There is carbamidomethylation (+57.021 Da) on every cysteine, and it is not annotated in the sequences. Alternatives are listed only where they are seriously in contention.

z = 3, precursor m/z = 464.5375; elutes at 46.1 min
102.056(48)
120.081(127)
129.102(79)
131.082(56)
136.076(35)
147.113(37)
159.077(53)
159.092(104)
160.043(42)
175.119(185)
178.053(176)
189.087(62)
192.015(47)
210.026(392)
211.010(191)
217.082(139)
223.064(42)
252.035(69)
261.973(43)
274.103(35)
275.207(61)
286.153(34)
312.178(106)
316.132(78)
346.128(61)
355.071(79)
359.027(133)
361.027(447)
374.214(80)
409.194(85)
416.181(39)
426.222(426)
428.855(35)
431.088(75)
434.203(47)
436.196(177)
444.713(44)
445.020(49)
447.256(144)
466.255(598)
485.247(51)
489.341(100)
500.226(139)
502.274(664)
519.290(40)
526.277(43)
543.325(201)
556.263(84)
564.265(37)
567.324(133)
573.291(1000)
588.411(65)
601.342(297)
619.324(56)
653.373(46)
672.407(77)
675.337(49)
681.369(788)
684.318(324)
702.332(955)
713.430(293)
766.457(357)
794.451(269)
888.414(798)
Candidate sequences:
1. GTTDEWEFNHR (almost certain)
Modified residues: none | Calculated monoisotopic mass: 1390.5902 Da | Mass error: +0.3 ppm | Cleavages seen: 7 of 10 | Protein: Carbamoyl phosphate synthase arginine-specific small chain (CHLRE_06g308500v5, A8IMN5) | Species: Chlamydomonas reinhardtii | Measured neutral mass: 1390.591 Da | Order taken from the database: G1-T2, T3-E5
Peaks accounted for: 102.056 is E immonium, 120.081 is F immonium, 131.082 is a2, 159.077 is b2, 159.092 is W immonium, 175.119 is y1, 189.087 is int TD-CO, 217.082 is int TD, 312.178 is y2, 316.132 is int EW, 346.128 is int TDE, 409.194 is y3-NH3, 426.222 is y3, 436.196 is y6-NH3++, 444.713 is y6++, 500.226 is y7-H2O++, 556.263 is y4-NH3, 573.291 is y4, 684.318 is y5-H2O, 702.332 is y5, 888.414 is y6

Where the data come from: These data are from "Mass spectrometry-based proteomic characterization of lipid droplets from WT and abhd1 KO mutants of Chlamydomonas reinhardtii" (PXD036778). In terms of species, the sample is from Chlamydomonas reinhardtii. The peptides come from proteins digested with trypsin. The peptides were measured on Q Exactive HF.